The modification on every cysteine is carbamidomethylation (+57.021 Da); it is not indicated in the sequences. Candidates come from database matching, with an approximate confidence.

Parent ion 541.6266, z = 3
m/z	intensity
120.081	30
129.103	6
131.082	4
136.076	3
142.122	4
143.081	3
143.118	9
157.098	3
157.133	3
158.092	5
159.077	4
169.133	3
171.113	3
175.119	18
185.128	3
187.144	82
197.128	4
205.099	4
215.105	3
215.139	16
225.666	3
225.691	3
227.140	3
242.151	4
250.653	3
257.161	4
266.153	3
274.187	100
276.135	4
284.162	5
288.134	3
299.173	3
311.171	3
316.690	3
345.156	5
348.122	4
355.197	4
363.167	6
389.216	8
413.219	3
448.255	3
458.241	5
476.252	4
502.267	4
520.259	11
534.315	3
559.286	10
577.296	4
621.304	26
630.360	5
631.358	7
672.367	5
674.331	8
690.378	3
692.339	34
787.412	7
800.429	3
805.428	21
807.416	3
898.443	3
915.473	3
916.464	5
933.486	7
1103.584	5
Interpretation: TLSAFGLQLATMDVR - very strong
Modifications: none
Elemental formula: C71H119N19O22S
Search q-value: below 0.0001
From protein: Phosphoenolpyruvate carboxylase (ppc, A0ABY6I6E5)
Precursor neutral mass: 1621.858 Da
Order not fixed by the main ion series: T1-L2, S3-F5
Assignments: 120.081 -> imm(F), 131.082 -> int(SA-28), 143.118 -> int(GL-28), 157.133 -> int(LA-28), 158.092 -> y1-17, 159.077 -> int(SA), 171.113 -> int(GL), 175.119 -> y1, 185.128 -> int(LA), 187.144 -> a2, 197.128 -> b2-18, 205.099 -> int(FG), 215.105 -> int(DV), 215.139 -> b2, 242.151 -> int(LQ), 257.161 -> y2-17, 274.187 -> y2, 276.135 -> int(AFG), 284.162 -> b3-18, 299.173 -> int(GLQ), 348.122 -> int(TMD), 355.197 -> b4-18, 363.167 -> int(SAFG), 389.216 -> y3, 458.241 -> y8-18^2, 502.267 -> b5-18, 520.259 -> y4, 559.286 -> b6-18, 577.296 -> b6, 621.304 -> y5, 672.367 -> b7-18, 674.331 -> y6-18, 690.378 -> b7, 692.339 -> y6, 787.412 -> y7-18, 800.429 -> b8-18, 805.428 -> y7, 915.473 -> y8-18, 916.464 -> y8-17, 933.486 -> y8, 1103.584 -> y10

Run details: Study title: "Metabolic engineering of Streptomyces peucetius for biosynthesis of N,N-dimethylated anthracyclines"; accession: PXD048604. Sample organism: Streptomyces peucetius subsp. caesius. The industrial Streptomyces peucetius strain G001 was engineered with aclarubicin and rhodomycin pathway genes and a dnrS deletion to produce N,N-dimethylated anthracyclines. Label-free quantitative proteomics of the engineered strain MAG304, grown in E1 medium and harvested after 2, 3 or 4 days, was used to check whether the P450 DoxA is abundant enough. Protein cleavage by trypsin. The fragmentation method was HCD, and the measurements were made on Q Exactive HF.